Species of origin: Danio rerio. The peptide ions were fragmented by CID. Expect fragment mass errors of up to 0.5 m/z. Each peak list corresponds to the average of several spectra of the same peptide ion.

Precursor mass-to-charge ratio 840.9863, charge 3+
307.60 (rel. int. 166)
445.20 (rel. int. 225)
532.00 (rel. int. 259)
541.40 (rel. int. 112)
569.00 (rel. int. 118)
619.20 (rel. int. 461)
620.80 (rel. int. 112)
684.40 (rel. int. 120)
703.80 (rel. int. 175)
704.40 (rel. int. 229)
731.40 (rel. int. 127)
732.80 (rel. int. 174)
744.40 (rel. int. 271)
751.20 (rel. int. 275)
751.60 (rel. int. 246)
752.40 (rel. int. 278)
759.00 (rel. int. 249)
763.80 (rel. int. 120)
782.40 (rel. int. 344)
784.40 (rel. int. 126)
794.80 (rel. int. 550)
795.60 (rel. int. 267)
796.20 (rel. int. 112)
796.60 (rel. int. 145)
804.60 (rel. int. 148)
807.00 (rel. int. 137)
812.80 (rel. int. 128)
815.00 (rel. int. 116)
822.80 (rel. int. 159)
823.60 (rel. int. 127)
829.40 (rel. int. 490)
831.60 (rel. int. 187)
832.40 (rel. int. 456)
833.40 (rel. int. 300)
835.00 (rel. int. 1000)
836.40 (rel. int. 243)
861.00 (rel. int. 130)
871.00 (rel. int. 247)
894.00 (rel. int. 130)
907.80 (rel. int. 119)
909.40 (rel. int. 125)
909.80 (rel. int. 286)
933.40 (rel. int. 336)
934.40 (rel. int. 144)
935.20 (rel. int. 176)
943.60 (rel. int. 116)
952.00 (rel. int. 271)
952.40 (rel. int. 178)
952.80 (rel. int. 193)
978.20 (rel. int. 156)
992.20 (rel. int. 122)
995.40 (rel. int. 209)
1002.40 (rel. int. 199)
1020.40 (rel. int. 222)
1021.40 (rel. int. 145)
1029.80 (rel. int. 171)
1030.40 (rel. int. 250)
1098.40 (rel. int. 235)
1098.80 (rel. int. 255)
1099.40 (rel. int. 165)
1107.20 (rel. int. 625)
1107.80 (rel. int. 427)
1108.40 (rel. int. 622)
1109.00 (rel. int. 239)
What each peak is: 445.20: y3+; 619.20: y5+; 731.40: b12-H2O++; 751.20: y12++; 782.40: y6+; 794.80: y13++; 832.40: b6+; 833.40: b6+ isotope; 835.00: precursor-H2O+++; 909.80: y15++; 933.40: b7+; 934.40: b7+ isotope; 952.00: b15++; 995.40: b16++; 1002.40: b8-H2O+; 1020.40: b8+; 1021.40: b8+ isotope; 1107.20: b18++
Interpretation: VYDYYQTSDQSEMEYSSHC[Carbamidomethyl]E
Certainty: very high, 99%
Formula: C106H145N25O43S2
Theoretical neutral mass: 2519.9370 Da
Explained intensity: 41%
Cleavages seen: 9 of 19
Order not shown by the fragments: V1-Y5, D9-E14, C19-E20